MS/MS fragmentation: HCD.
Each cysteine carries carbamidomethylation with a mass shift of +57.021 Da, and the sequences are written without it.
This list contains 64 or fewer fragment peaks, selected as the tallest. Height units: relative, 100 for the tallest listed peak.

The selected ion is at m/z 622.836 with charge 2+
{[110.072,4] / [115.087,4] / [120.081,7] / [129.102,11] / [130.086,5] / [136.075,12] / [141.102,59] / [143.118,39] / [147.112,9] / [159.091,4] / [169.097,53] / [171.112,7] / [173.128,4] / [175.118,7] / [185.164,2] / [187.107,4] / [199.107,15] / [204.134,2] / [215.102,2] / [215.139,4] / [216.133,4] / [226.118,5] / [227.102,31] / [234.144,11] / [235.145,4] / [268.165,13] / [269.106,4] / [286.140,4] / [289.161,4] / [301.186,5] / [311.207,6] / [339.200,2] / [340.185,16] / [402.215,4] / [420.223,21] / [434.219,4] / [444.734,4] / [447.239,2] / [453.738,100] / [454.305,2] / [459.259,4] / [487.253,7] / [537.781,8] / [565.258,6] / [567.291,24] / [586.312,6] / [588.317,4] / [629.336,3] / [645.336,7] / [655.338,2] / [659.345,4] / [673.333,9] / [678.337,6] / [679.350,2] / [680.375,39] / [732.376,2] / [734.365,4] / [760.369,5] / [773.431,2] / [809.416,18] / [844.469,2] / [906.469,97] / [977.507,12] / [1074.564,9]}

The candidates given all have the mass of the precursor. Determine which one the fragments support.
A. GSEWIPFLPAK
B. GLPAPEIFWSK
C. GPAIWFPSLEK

The answer is GLPAPEIFWSK, option B.

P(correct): 99%
Peaks accounted for: 120.081: Imm-F | 129.102: y1-H2O | 130.086: y1-NH3 | 141.102: internal PA-CO | 143.118: a2 | 147.112: y1 | 159.091: Imm-W | 169.097: internal PA | 171.112: b2 | 199.107: internal PE-CO | 216.133: y2-H2O | 227.102: internal PE | 234.144: y2 | 268.165: b3 | 311.207: a4 | 339.200: b4 | 340.185: internal PEI | 402.215: y3-H2O | 420.223: y3 | 444.734: y7-H2O²⁺ | 447.239: internal IFW | 453.738: y7²⁺ | 487.253: internal PEIF | 537.781: y9²⁺ | 567.291: y4 | 673.333: internal PEIFW | 680.375: y5 | 760.369: internal PEIFWS | 809.416: y6 | 906.469: y7 | 977.507: y8 | 1074.564: y9